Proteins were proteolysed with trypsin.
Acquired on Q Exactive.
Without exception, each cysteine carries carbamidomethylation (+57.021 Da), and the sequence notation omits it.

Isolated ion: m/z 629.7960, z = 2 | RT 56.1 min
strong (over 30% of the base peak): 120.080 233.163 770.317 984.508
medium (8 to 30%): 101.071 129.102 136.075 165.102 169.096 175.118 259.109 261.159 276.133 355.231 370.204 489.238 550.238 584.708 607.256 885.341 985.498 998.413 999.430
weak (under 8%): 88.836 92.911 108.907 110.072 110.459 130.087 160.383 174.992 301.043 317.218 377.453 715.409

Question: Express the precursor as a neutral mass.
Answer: 1257.577 Da, where the mass equals 2 times (m/z − 1.00728).

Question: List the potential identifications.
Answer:
  LFLDYGCGTGR: 0.99

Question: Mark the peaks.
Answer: 175.118 = y1; 550.238 = y5; 607.256 = y6; 770.317 = y7; 885.341 = y8; 998.413 = y9; 261.159 = b2; 233.163 = a2; 120.080 = immonium F; 136.075 = immonium Y